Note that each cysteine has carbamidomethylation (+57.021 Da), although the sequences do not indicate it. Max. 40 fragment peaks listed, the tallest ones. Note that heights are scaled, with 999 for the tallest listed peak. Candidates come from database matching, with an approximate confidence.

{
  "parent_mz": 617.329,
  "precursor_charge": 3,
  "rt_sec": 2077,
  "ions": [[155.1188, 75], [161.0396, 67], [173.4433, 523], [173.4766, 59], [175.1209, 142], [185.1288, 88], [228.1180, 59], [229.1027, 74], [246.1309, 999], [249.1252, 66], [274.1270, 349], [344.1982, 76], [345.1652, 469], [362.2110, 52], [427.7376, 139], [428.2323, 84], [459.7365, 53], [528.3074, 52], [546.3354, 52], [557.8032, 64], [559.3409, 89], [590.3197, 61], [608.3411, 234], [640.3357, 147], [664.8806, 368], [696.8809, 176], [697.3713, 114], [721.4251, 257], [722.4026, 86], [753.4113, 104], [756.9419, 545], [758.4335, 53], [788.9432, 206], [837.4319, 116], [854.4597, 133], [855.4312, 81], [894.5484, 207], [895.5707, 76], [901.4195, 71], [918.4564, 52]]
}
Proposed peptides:
#1 CLALLTFLPM(ox)DEVRR | 0.99
PTMs: oxidation on M10
Molecular formula: C81H136N22O23S2
Theoretical neutral mass: 1848.9590 Da
Backbone bonds with an ion: 7 of 14
Species: Fusobacterium nucleatum
Measured neutral mass: 1848.965 Da
Interpreted peaks:
ion	m/z
a2	246.13
y13-64^2	756.94
b3	345.17
y11-64^2	664.88
b2	274.13
y10-64^2	608.34
y13^2	788.94
y11^2	696.88
y10^2	640.34
y1	175.12
y7-64^2	427.74
y7-64	854.46
y4	559.34
y7^2	459.74
int(LTF)	362.21
y7	918.46

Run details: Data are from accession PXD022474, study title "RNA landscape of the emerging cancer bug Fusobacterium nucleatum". Sample source (organism): Fusobacterium nucleatum subsp. nucleatum ATCC 23726. The protease used was trypsin. Fragmentation by HCD; spectra measured on Orbitrap Fusion.